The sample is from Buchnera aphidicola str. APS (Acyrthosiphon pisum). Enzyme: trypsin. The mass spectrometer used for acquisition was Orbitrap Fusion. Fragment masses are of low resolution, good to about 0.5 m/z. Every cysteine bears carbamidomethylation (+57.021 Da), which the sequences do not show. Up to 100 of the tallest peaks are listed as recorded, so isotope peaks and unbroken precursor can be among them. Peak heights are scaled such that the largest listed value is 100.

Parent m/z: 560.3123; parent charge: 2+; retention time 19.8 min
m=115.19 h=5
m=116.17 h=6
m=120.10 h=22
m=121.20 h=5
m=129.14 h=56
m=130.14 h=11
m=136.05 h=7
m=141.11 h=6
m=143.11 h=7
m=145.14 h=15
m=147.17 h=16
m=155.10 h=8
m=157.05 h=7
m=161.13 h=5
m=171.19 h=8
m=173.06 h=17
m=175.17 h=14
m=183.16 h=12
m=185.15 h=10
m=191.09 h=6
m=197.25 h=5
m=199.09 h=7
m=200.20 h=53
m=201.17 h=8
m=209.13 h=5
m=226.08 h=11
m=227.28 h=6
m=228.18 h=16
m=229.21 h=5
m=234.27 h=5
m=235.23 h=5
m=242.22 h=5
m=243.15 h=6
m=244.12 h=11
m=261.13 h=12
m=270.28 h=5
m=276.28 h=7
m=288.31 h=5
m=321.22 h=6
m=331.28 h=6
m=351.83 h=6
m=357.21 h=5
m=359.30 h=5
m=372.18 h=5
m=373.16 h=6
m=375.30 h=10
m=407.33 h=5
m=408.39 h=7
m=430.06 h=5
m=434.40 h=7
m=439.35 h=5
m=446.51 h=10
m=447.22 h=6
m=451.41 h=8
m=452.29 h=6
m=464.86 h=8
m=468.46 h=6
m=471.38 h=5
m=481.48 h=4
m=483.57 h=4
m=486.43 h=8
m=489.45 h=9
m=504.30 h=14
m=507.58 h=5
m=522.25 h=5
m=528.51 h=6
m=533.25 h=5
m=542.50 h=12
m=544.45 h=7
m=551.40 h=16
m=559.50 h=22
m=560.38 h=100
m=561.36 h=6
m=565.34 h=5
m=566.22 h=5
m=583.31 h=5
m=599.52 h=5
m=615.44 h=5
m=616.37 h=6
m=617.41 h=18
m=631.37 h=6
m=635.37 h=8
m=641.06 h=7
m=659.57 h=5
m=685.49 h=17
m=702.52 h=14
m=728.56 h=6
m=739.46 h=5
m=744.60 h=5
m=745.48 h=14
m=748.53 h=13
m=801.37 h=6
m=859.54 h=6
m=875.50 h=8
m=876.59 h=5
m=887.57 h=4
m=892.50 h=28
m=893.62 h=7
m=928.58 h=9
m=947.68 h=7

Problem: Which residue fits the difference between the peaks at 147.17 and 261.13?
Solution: The residue mass of asparagine (N) is 114.04, which matches the gap of 113.96.

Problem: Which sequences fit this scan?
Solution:
1) NIFKIENNK [99%]

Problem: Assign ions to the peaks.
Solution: 147.17 y_1, 261.13 y_2, 504.30 y_4, 617.41 y_5, 892.50 y_7, 228.18 b_2, 616.37 b_5, 859.54 b_7, 129.14 y_1-H2O, 243.15 y_2-H2O, 875.50 y_7-NH3, 200.20 a_2, 375.30 b_3 or y_3, 745.48 y_6 or b_6, 551.40 prec-H2O++, 120.10 imm. F, 876.59 y_7-NH3 M+1, 893.62 y_7 M+1

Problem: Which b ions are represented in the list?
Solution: b2, b5 and b7.

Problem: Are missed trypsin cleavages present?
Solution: 1 left uncut: after K4.